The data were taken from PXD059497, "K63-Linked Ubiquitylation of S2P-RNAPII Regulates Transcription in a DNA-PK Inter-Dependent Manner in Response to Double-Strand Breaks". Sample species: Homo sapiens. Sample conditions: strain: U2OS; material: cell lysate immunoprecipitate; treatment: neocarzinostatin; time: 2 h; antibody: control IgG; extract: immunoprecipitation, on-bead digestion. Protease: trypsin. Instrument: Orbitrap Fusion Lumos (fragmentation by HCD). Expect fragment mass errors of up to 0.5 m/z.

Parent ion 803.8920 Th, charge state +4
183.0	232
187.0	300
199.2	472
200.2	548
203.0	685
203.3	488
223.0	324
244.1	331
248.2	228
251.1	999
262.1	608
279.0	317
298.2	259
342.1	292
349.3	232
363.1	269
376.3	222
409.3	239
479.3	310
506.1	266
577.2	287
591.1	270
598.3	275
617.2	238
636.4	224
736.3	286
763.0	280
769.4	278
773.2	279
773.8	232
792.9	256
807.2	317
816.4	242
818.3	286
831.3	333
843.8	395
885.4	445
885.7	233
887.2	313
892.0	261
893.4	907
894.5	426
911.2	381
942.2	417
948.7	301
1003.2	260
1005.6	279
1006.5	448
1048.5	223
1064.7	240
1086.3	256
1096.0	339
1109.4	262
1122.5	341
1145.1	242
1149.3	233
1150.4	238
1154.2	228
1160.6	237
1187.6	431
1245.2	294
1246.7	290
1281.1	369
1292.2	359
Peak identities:
y2 248.2
y11 1246.7
y15^2 885.4
y16^2 942.2
y17^2 1006.5
y21^2 1187.6
y22^2 1245.2
y23^2 1281.1
y24^3 892.0
b2 279.0
b20-H2O^2 1160.6
a2 251.1
y20^3 or y13^2 773.2
Top candidate: FMFNIADGGFTELHSLWQNEERAATVTK
Est. probability: 90%
Elemental formula: C144H214N38O44S | Calculated monoisotopic mass: 3211.5397 Da | Error: -0.2 ppm | Explained intensity: 23% | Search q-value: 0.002 | Source protein: Chromodomain-helicase-DNA-binding protein 4 (CHD4, Q14839) | Neutral mass: 3211.539 Da | Stretches of unproven order: F1-M2, F3-N4, G8-T11, H14-W17, Q18-V26, T27-K28